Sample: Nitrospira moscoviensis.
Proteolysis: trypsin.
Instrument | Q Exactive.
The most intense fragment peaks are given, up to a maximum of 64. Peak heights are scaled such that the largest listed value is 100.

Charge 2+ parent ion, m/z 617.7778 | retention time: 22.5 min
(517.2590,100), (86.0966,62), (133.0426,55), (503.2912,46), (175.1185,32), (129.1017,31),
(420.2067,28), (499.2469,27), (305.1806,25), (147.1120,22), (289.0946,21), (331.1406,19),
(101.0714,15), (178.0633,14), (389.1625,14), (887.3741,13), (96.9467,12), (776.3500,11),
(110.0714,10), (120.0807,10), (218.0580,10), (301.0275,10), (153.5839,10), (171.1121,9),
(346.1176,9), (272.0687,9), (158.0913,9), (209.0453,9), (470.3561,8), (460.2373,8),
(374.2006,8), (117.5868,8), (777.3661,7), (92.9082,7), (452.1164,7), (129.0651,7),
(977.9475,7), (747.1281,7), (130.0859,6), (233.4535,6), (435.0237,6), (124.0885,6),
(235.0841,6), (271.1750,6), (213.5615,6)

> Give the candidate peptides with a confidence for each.
LGC[+57.0215]QC[+57.0215]VPN[+0.9840]GTK [firm, 99%]

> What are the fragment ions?
86.10: immonium L/I, 101.07: immonium Q, 129.10: y1-H2O, 130.09: y1-NH3, 133.04: immonium C(cam), 147.11: y1, 171.11: b2, 218.06: int GC[+57.0215], 289.09: int C[+57.0215]Q, 305.18: y3, 331.14: b3, 346.12: int GC[+57.0215]Q, 420.21: y4, 499.25: y5-H2O, 517.26: y5, 776.35: y7

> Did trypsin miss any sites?
There are none.